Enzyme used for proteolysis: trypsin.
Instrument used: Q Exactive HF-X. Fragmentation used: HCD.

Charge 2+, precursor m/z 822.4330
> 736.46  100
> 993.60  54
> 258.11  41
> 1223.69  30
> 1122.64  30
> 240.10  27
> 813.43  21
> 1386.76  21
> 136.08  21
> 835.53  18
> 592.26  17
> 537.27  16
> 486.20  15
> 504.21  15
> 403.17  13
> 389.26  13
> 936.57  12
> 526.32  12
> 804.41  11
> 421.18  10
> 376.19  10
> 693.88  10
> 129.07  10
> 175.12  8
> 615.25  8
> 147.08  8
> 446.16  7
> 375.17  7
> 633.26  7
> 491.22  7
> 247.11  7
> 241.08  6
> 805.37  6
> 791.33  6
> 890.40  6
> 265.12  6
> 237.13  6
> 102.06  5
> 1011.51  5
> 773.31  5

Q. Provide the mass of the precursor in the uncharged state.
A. It is 1642.851 Da, since (m/z − 1.00728) × 2 gives that value.

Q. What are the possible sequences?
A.
1) EQYTEGTVPLHTLR (99%)

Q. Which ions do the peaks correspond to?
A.
m/z 102.06: a_1
m/z 136.08: imm. Y
m/z 175.12: y_1
m/z 237.13: internal-YT-CO
m/z 240.10: b_2-H2O
m/z 241.08: b_2-NH3
m/z 247.11: internal-YT-H2O
m/z 258.11: b_2
m/z 265.12: internal-YT
m/z 389.26: y_3
m/z 403.17: b_3-H2O
m/z 421.18: b_3
m/z 504.21: b_4-H2O
m/z 526.32: y_4
m/z 633.26: b_5-H2O
m/z 693.88: y_12++
m/z 736.46: y_6
m/z 791.33: b_7-H2O
m/z 813.43: precursor-H2O++
m/z 835.53: y_7
m/z 890.40: b_8-H2O
m/z 936.57: y_8
m/z 993.60: y_9
m/z 1122.64: y_10
m/z 1223.69: y_11
m/z 1386.76: y_12

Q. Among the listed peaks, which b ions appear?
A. b2 and b3.

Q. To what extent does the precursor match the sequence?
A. Taking 822.4230 as the calculated m/z, the error equals +12.1 ppm.